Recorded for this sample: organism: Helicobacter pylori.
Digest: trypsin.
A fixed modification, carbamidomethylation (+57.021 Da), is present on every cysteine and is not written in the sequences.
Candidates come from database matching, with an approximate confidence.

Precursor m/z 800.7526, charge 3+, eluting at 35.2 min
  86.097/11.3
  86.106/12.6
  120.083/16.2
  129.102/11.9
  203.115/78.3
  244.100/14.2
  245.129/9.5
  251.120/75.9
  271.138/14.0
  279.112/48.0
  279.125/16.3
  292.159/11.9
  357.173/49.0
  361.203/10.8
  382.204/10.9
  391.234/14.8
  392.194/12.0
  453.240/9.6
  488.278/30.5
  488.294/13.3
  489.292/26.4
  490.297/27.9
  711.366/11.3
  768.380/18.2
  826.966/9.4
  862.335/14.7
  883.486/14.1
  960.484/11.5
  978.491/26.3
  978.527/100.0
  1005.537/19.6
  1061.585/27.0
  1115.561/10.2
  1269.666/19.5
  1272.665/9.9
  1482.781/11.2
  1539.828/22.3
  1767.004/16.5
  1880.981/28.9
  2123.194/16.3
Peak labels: 711.366 = y6 | 768.380 = y7 | 978.527 = y9 | 1269.666 = y11 | 1482.781 = y13 | 1539.828 = y14 | 826.966 = y15++ | 883.486 = y16++ | 1880.981 = y17 | 1061.585 = y19++ | 279.112 = b2 | 392.194 = b3 | 129.102 = y1-H2O | 251.120 = a2 | 245.129 = internal MI | 271.138 = internal GNV | 357.173 = internal IQD | 382.204 = internal PLGN | 488.278 = internal VYKP | 86.097 = immonium L/I | 120.083 = immonium F
Proposed sequence: FMIQDLLGNVYKPLGNLSSYK - confident
Calculated mass: 2399.2559 Da; Mass error: -8.3 ppm; Explained intensity: 60%; Precursor neutral mass: 2399.236 Da